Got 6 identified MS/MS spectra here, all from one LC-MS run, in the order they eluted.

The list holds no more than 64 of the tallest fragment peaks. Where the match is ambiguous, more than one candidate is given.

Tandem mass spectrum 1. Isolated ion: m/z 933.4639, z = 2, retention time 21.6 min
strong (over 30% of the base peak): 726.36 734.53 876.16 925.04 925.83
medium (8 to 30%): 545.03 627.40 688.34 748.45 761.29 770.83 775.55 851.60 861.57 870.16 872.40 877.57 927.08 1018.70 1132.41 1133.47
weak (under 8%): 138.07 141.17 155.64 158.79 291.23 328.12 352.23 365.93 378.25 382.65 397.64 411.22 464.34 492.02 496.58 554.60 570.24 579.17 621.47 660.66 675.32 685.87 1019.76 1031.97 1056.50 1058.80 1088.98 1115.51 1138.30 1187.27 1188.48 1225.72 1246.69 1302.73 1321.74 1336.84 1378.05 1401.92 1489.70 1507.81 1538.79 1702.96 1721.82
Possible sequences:
1. DLVHRLPGGNNSNNSGSK - 0.90
Molecular formula: C75H124N28O28
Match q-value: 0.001
Explained peaks:
y(3): 291.23
b(3): 328.12
y(4): 378.25
b(5): 621.47
y(7)-H2O: 675.32
b(13)²⁺: 688.34
b(6): 734.53
y(15)-H2O²⁺ or y(15)-NH3²⁺: 761.29
b(17)-H2O²⁺: 851.60
y(17)²⁺: 876.16
y(12)-NH3: 1115.51
y(12): 1132.41
y(12)+i: 1133.47
y(15): 1538.79
b(17)-NH3: 1702.96

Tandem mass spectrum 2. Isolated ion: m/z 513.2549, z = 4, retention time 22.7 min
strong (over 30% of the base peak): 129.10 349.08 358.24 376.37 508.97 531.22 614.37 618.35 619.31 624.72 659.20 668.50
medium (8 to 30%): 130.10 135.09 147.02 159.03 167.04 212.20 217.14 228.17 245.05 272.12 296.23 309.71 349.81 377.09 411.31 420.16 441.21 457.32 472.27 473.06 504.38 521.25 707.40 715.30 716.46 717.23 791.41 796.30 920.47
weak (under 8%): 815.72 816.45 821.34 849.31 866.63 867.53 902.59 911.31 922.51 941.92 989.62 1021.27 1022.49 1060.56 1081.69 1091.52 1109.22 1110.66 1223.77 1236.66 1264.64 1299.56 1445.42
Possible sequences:
1. VKDEFTAEKEASPPTSADK - 0.99
Molecular formula: C88H140N22O34
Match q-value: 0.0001
Explained peaks:
y(1)-H2O: 129.10
y(1): 147.02
y(3)²⁺: 167.04
b(2): 228.17
y(2)-NH3: 245.05
y(6)²⁺: 309.71
y(7)²⁺: 358.24
y(4): 420.16
b(4): 472.27
p-H2O⁴⁺: 508.97
y(5): 521.25
y(6): 618.35
b(11)²⁺: 624.72
b(12)²⁺: 668.50
y(14)-H2O²⁺: 707.40
y(7): 715.30
b(13)²⁺: 717.23
b(7): 791.41
b(8): 920.47

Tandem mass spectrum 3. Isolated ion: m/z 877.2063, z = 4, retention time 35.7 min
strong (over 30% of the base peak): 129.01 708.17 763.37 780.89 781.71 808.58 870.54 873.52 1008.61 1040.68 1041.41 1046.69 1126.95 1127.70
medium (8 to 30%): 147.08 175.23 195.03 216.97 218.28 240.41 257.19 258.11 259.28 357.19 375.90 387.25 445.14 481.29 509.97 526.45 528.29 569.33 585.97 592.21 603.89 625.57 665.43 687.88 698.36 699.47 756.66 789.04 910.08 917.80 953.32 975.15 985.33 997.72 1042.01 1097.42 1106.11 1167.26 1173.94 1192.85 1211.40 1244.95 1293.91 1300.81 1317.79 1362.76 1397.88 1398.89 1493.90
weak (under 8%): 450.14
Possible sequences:
1. KEEPPGGSDHSGARPIPGPPKPSGPGLGSLASSSVAK - 0.90
Molecular formula: C151H245N45O51
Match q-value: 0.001
Explained peaks:
y(1)-H2O: 129.01
y(1): 147.08
y(2): 218.28
b(2): 258.11
b(3) or y(4)-NH3: 387.25
b(21)³⁺: 698.36
y(16)²⁺: 708.17
b(16)²⁺: 808.58
y(28)³⁺: 870.54
b(30)³⁺: 953.32
y(33)³⁺: 1008.61
y(34)³⁺: 1040.68
b(21)²⁺: 1046.69
y(36)³⁺: 1126.95
b(24)²⁺: 1167.26
b(27)²⁺: 1300.81
y(15): 1317.79
y(29)²⁺: 1362.76

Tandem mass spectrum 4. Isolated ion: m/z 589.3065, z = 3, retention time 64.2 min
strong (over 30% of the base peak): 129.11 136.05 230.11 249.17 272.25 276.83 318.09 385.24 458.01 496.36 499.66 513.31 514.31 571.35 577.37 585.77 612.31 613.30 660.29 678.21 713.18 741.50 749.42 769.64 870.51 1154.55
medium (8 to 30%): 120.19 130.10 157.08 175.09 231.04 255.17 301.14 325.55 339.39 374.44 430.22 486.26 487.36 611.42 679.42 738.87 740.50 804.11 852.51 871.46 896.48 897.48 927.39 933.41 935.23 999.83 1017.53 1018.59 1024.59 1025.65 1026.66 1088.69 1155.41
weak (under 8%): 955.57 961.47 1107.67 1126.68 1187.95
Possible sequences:
1. MRAAFTAFEEVQLPR - 0.99
Molecular formula: C79H124N22O22S
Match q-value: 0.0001
Explained peaks:
immonium F: 120.19
y(1)-H2O: 157.08
y(1): 175.09
y(2)-NH3: 255.17
y(2): 272.25
y(3): 385.24
b(4): 430.22
y(4)-NH3: 496.36
y(4): 513.31
y(4)+i: 514.31
b(5): 577.37
y(5): 612.31
b(13)-H2O²⁺: 738.87
y(6): 741.50
b(7): 749.42
y(7)-H2O: 852.51
y(7): 870.51
y(7)+i: 871.46
b(8): 896.48
y(8): 1017.53
b(9): 1025.65
y(9): 1088.69
b(10): 1154.55
b(10)+i: 1155.41

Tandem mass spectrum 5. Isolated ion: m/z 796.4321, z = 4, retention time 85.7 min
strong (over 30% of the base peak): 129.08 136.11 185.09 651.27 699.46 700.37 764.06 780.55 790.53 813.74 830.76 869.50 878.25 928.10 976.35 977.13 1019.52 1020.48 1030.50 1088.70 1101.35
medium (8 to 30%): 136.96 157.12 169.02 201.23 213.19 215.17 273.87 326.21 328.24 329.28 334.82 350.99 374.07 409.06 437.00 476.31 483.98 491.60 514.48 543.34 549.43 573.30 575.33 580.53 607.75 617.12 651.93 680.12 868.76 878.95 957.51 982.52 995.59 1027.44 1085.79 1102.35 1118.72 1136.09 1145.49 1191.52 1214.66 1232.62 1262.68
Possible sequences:
1. SPIFFNYLYSPVEVEALKPNVNVSSLKK - 0.90
Molecular formula: C150H232N34O42
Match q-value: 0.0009
Explained peaks:
y(1)-H2O: 129.08
immonium Y: 136.11
a(2): 157.12
b(2): 185.09
y(18)³⁺: 651.27
y(13)²⁺: 699.46
y(14)²⁺: 764.06
y(15)²⁺: 813.74
b(7): 869.50
y(16)²⁺: 878.25
y(18)²⁺: 976.35
b(8): 982.52
y(19)²⁺: 1019.52
y(10): 1085.79
y(20)²⁺: 1101.35
b(9): 1145.49
b(10)-H2O: 1214.66
b(10): 1232.62

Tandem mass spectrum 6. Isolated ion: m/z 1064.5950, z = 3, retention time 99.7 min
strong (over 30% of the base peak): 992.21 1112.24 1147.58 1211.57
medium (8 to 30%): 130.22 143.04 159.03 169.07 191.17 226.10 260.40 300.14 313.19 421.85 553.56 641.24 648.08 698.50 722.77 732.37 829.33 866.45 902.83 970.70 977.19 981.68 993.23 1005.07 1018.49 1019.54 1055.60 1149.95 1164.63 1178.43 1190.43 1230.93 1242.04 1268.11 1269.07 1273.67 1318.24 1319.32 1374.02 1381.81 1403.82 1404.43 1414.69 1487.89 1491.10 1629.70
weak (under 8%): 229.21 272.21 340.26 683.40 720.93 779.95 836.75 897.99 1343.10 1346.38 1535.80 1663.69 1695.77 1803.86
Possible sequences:
1. SMPAGLTLQAVSPQSLQGRTPEELTLLLIK - 0.90
Molecular formula: C141H243N37O44S
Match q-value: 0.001
Explained peaks:
a(2): 191.17
y(2): 260.40
y(5)²⁺: 300.14
y(6)-NH3: 683.40
y(28)³⁺: 992.21
y(18)²⁺: 1018.49
y(21)²⁺: 1147.58
b(23)²⁺: 1190.43
y(22)²⁺: 1211.57
y(23)²⁺: 1268.11
y(24)²⁺: 1318.24
b(14): 1381.81

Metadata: The biological source of the sample is Mus musculus. Experimental condition: strain: Swiss; material: brain synaptic membrane fraction; time: postnatal day 15; extract: immunoprecipitation, on-bead tryptic digest. Proteolysis was carried out with trypsin. Tandem mass spectra were obtained on Orbitrap Fusion Lumos by means of HCD fragmentation. MS2 resolution: low (0.5 m/z tolerance).